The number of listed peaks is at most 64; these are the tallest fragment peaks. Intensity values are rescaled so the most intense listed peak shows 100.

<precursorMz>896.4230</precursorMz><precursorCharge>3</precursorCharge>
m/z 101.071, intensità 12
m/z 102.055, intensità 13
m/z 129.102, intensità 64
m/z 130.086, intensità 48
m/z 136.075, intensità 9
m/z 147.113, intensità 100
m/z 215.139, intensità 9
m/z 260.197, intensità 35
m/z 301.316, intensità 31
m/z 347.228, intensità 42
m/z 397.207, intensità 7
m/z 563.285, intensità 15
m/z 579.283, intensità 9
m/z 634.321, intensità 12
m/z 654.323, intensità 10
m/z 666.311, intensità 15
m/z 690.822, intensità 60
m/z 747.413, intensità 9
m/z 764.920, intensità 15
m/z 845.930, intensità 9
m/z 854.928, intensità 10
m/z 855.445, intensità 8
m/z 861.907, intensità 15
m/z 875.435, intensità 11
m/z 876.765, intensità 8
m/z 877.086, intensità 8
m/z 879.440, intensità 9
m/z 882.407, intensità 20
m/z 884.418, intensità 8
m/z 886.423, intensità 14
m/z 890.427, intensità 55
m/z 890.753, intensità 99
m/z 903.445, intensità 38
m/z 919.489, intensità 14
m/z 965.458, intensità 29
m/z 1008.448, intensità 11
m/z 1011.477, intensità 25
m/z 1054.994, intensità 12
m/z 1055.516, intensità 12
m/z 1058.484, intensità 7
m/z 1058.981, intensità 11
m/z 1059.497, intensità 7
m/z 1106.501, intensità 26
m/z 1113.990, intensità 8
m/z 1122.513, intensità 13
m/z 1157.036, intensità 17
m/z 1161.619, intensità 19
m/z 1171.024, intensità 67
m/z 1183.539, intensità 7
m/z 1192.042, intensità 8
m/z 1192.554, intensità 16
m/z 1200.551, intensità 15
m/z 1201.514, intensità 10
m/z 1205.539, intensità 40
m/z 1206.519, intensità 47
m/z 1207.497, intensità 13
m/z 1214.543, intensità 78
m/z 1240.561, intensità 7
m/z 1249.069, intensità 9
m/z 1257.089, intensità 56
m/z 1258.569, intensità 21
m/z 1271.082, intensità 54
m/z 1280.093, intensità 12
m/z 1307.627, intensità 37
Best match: SSLRQTYELNDLNRDSESCESLK [confident, 99%]
Modifications: none
Molecular formula: C109H179N33O44S
Intensity explained: 73%
Cleavages seen: 14 of 22
Taxon: Mus musculus
Assigned peaks: 147.113 is y1 | 890.753 is precursor-NH3³⁺ | 1214.543 is b21²⁺ | 1171.024 is b20²⁺ | 129.102 is y1-H2O | 690.822 is y12²⁺ | 1257.089 is y21²⁺ | 890.427 is precursor-H2O³⁺ | 1271.082 is b22²⁺ | 130.086 is y1-NH3 | 347.228 is y3 | 1205.539 is b21-H2O²⁺ | 903.445 is b15²⁺ | 1307.627 is b11 | 260.197 is y2 | 965.458 is b8 | 1106.501 is b19²⁺ | 1011.477 is b17²⁺ | 1200.551 is y20²⁺ | 666.311 is y6 | 861.907 is y15²⁺ | 102.055 is imm(E) | 1122.513 is y19²⁺ | 1054.994 is b18²⁺ | 101.071 is imm(Q) | 1058.981 is y18²⁺+i | 654.323 is b11²⁺ | 136.075 is imm(Y) | 845.930 is b14²⁺ | 579.283 is y5 | 1192.042 is y20-NH3²⁺ | 1113.990 is y19-NH3²⁺ | 1058.484 is y18²⁺

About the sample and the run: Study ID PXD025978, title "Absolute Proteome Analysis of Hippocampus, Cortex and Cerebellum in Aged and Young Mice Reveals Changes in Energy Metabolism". The sample derives from Mus musculus. Sample details: strain: C57BL/10J; extract: SDS lysate, MED FASP LysC and trypsin digest. Digestion enzyme: trypsin. Instrument and fragmentation method: Q Exactive HF, HCD.